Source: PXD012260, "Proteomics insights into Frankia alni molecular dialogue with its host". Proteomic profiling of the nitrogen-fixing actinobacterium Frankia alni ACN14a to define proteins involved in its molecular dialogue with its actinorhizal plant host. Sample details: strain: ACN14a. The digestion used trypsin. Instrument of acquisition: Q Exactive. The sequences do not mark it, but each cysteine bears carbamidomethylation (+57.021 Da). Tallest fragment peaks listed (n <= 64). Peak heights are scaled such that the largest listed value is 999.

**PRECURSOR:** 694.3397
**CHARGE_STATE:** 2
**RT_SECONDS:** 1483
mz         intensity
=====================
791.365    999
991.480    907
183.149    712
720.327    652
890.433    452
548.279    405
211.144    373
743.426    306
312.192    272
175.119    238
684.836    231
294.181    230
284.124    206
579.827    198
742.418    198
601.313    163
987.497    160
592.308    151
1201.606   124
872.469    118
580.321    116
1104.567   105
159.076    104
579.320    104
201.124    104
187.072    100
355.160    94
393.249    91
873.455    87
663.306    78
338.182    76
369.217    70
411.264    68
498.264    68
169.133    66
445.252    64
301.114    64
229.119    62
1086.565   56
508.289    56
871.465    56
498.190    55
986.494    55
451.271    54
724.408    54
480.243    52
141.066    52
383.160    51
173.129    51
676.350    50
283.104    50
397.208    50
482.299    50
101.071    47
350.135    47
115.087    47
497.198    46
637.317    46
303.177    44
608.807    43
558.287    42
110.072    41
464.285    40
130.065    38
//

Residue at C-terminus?
R = arginine.

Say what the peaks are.
y1 +R: 175.119
y5: 548.279
y6 +D: 663.306
y7 +G: 720.327
y8 +A: 791.365
y9 +V: 890.433
y10 +T: 991.480
y11 +I: 1104.567
y12 2+ +P: 601.313
b2 +GE: 187.072
b3 +P: 284.124
b4 +I: 397.208
y12-H2O 2+: 592.308
b5-H2O: 480.243
a2: 159.076
a4: 369.217
int(TV-CO): 173.129
int(PI-CO): 183.149
int(TV): 201.124
int(PI): 211.144
int(PIT-H2O): 294.181
int(AGDG): 301.114
int(PIT): 312.192
int(PITVA): 482.299
imm. Q: 101.071

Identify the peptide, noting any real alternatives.
GEPITVAGDGSQTR (90%)

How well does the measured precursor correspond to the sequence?
Taking 694.3442 as the calculated m/z, the error equals -6.5 ppm.

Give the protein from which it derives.
dTDP-glucose 4-6-dehydratase (rfbB, Q0RDT7), residues 228 to 241.